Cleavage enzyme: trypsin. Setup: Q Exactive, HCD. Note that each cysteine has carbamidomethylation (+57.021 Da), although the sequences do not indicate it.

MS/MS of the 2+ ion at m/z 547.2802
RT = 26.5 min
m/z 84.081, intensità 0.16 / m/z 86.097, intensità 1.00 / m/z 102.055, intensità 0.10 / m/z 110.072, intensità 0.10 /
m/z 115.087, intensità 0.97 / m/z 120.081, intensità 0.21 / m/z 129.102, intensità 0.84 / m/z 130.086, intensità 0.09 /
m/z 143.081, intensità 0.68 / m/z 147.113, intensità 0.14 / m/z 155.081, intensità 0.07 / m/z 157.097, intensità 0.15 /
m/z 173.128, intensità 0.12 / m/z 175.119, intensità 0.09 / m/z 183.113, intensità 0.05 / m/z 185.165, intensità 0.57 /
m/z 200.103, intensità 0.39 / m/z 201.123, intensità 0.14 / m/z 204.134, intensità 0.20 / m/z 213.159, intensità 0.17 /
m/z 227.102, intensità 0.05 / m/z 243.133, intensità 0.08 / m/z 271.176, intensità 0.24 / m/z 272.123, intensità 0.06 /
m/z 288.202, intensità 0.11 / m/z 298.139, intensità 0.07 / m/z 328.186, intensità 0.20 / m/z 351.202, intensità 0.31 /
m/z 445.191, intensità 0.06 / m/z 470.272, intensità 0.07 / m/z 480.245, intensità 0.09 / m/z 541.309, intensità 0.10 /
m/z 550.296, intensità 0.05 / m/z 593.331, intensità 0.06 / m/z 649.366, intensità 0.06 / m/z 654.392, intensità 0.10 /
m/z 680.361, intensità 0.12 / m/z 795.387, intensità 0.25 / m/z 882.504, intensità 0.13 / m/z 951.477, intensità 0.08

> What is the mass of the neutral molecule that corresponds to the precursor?
1092.546 Da, i.e. (m/z − 1.00728) × 2.

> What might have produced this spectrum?
1) AAGVDSLEFGK | very high, 99%

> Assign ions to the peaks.
mz,ion
84.081,imm. K-17
86.097,imm. L/I
102.055,imm. E
115.087,a2
120.081,imm. F
129.102,y1-18
130.086,y1-17
143.081,b2
147.113,y1
157.097,int GV
173.128,int SL-28
183.113,int SL-18
200.103,b3
201.123,int SL
204.134,y2
243.133,int LE
272.123,int GVD
351.202,y3
445.191,int DSLE
480.245,y4
593.331,y5
680.361,y6
795.387,y7
951.477,y9
Looks chimeric with: VLDLIAHVSK/2 at m/z 547.83, with b2 213.159, b3 328.186, y4 470.272, y5 541.309, y6 654.392, y8 882.504